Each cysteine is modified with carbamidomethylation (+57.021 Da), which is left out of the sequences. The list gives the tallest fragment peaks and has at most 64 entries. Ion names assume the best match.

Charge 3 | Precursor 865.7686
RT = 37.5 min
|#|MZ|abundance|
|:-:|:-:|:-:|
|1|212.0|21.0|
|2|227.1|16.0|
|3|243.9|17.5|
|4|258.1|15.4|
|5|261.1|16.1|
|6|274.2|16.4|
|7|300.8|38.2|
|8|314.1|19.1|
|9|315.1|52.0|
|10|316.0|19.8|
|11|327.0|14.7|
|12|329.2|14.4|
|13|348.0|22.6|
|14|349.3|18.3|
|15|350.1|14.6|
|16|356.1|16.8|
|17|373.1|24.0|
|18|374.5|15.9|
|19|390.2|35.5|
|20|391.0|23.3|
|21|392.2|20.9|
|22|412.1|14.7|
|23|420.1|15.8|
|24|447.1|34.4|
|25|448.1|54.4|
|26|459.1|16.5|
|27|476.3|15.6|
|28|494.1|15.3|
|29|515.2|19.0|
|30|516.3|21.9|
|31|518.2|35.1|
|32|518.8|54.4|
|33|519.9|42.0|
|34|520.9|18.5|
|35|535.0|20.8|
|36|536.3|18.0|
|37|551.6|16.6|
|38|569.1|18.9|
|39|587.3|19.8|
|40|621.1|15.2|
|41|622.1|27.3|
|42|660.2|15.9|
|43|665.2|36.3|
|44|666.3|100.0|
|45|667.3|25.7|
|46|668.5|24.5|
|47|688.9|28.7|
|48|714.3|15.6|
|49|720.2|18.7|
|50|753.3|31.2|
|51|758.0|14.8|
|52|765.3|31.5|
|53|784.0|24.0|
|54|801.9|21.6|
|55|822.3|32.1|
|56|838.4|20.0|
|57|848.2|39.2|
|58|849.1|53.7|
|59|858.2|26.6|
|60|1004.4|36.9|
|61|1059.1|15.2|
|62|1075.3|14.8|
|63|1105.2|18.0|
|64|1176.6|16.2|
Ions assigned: y3 = 315.1, y8 = 822.3, b18++ = 765.3, y5 = 535.0, b6 = 515.2, y15++ = 714.3, b3 = 258.1, b4-H2O = 327.0
Potential peptides:
1. AVSSGIVVAAAAGNEGSSGSTSTVGYPAK 90%
Modifications: none; Monoisotopic mass: 2594.2824 Da; Intensity explained: 13%; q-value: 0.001; Protein: Subtilisin E (aprE, P04189); Position in protein: 248-276; Protein's organism: Bacillus subtilis; Residues the ladder does not order: A1-S3, S4-I6, V7-N14, E15-S18, G19-T21, S22-V24, G25-Y26, P27-K29

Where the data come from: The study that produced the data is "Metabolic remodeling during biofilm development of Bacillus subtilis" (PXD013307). The sample was obtained from Bacillus subtilis subsp. subtilis NCIB 3610 = ATCC 6051 = DSM 10. Proteins were cut into peptides with trypsin. Ion dissociation was performed by HCD. Expect fragment mass errors of up to 0.5 m/z.